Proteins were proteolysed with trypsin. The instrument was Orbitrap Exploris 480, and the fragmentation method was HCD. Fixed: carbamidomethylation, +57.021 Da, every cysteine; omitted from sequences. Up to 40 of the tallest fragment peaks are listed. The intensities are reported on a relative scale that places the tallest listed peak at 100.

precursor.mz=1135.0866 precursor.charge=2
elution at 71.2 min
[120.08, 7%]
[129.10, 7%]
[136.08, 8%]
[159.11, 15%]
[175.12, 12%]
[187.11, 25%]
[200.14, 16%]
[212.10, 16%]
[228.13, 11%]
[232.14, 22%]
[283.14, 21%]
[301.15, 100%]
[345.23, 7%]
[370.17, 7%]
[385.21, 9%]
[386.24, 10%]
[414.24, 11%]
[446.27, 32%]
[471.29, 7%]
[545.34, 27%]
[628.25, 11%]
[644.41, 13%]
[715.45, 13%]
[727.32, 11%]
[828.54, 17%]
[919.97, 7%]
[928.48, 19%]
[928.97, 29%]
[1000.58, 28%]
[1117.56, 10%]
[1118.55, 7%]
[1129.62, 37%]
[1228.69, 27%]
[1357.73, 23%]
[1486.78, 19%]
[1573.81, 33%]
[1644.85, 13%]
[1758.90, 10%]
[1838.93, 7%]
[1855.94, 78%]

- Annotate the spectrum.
  159.11: a2 | 175.12: y1 | 187.11: b2 | 200.14: int(NL-CO) | 212.10: int(PN) | 228.13: int(NL) | 232.14: y2 | 283.14: b3-H2O | 301.15: b3 | 345.23: y3 | 370.17: int(PNAS) | 386.24: a4 | 414.24: b4 | 446.27: y4 | 545.34: y5 | 628.25: int(PNASEE) | 644.41: y6 | 715.45: y7 | 828.54: y8 | 919.97: y18-NH3^2 | 928.48: y18^2 | 928.97: y18^2 isotope | 1000.58: y10 | 1129.62: y11 | 1228.69: y12 | 1357.73: y13 | 1486.78: y14 | 1573.81: y15 | 1644.85: y16 | 1758.90: y17 | 1838.93: y18-NH3 | 1855.94: y18

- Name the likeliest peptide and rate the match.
  1. SVNLPNASEEVEGDLAVVTIGR	very high